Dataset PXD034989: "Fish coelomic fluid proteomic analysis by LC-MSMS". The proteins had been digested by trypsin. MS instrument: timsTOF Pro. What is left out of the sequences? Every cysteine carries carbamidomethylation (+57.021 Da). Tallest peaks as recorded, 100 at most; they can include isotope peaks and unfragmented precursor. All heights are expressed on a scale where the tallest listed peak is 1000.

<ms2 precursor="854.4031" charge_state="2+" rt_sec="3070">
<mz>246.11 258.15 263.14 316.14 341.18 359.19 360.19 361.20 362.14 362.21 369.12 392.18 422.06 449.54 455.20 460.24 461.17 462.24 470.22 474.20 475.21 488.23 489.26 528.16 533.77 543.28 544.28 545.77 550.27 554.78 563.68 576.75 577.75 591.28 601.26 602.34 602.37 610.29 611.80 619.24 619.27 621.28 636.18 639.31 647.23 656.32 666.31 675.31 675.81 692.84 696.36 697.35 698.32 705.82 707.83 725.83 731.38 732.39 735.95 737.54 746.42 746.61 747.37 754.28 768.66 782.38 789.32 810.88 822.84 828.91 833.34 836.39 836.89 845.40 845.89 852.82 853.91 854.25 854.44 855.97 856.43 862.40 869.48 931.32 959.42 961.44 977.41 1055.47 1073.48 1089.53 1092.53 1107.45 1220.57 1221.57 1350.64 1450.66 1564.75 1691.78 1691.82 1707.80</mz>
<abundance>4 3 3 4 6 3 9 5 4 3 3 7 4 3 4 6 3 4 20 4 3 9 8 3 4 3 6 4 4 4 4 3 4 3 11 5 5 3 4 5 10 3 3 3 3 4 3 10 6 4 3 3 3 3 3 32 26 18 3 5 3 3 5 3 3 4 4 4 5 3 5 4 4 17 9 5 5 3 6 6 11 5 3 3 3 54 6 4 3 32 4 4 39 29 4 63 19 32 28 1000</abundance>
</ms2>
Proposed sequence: SGLTEMKDDEIQWR - fairly high
Modified residues: none | Monoisotopic mass: 1706.7934 Da | Explained intensity: 81% | Order not fixed by the main ion series: Q12-R14
Fragment ions: 258.15 b3+; 341.18 b4-H2O+; 359.19 b4+; 362.14 TEM internal; 460.24 a5+; 470.22 b5-H2O+; 488.23 b5+; 489.26 y3+; 591.28 a6+; 601.26 b6-H2O+; 602.34 y4+; 610.29 b11++; 619.27 b6+; 666.31 y10-H2O++; 675.31 y10++; 675.81 y10++ 13C; 725.83 y11++; 731.38 y5+; 732.39 y5+ 13C; 747.37 b7+; 782.38 y12++; 810.88 y13++; 845.40 prec-H2O++; 845.89 prec-H2O++ 13C; 862.40 b8+; 959.42 b9-H2O+; 961.44 y7+; 977.41 b9+; 1089.53 y8+; 1220.57 y9+; 1221.57 y9+ 13C; 1450.66 y11+; 1707.80 prec+